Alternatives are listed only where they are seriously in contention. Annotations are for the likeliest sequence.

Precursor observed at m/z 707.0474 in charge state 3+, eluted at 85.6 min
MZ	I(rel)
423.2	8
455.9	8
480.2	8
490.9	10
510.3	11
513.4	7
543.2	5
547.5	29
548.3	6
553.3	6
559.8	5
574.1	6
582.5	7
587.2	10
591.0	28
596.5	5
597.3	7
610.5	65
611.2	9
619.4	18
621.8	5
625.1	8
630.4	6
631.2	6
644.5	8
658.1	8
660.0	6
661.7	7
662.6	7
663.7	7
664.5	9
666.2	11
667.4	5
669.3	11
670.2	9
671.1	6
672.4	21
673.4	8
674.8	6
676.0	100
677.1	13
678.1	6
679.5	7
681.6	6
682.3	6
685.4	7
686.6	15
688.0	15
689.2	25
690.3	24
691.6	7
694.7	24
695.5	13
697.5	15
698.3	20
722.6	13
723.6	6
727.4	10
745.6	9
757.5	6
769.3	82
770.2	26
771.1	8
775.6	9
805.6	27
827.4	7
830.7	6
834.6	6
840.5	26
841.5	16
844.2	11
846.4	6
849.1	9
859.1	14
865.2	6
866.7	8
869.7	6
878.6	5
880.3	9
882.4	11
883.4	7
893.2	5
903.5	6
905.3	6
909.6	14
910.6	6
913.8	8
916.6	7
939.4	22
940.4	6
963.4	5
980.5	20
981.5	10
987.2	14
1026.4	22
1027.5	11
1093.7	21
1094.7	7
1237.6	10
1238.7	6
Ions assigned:
423.2 y3
510.3 y4
769.3 y7
882.4 y8
939.4 y9
1026.4 y10
480.2 b5
909.6 b9
980.5 b10
490.9 b10^2+
1093.7 b11
547.5 b11^2+
591.0 b12^2+
1237.6 b13
619.4 b13^2+
676.0 b14^2+
805.6 b17^2+
849.1 b18^2+
987.2 b20^2+
610.5 b13-H2O^2+
770.2 y7 13C
883.4 y8 13C
910.6 b9 13C
940.4 y9 13C
981.5 b10 13C
1027.5 y10 13C
1094.7 b11 13C
1238.7 b13 13C
Suggested sequence: APLVVSTLQAISGLGDSSFEK
Assignment confidence: very high
Lower-ranked matches: none found
Mods: none
Theoretical neutral mass: 2118.1208 Da
Error: -0.2 ppm
Matched intensity: 48%
Cleavages seen: 10 of 20
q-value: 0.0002
Neutral mass: 2118.120 Da

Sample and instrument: Peptides were generated by digestion with trypsin. For these spectra the fragmentation method was CID. Fragment masses are of low resolution, good to about 0.5 m/z.